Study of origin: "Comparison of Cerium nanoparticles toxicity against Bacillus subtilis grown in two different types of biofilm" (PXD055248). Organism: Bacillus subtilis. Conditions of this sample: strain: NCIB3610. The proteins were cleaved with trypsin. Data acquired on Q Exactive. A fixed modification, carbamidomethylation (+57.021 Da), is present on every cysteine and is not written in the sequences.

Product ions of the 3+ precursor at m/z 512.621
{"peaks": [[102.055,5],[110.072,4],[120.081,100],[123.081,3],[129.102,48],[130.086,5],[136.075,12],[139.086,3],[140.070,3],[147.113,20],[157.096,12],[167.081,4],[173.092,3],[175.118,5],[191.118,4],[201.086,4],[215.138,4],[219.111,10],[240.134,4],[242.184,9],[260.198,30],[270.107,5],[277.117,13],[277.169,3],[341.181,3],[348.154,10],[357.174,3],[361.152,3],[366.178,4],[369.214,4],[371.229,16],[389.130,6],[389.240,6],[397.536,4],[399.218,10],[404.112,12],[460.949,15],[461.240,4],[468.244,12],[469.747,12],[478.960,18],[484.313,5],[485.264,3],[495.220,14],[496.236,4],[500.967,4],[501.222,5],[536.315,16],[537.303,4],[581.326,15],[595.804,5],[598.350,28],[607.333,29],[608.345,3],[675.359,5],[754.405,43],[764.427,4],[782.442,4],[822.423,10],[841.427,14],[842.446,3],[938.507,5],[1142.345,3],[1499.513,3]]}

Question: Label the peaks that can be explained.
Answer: imm F (120.081), y1-H2O+ (129.102), y6+ (754.405), y2+ (260.198), b5+ (598.350), y1+ (147.113), y4+ (536.315), b3+ (371.229), b5-NH3+ (581.326), int. FAFE (495.220), int. FE (277.117), y8++ (469.747), int. FA (219.111), int. AFE (348.154), b2+ (242.184), y3+ (389.240), y1-NH3+ (130.086), b4+ (484.313), imm E (102.055), y8+ (938.507), int. FA-CO (191.118), b7-H2O+ (764.427), y8-NH3++ (461.240), b7+ (782.442), int. EIN (357.174)

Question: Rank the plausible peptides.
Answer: LKEINPSFAFEIK
Conf.: almost certain, 99%

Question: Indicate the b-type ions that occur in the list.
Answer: b2, b3, b4, b5 and b7.

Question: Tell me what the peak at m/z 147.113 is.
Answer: mz=147.113; ion=y1+; description=the last residue (K), charge 1+

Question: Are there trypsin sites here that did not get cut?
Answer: Missed sites: 1, after K2.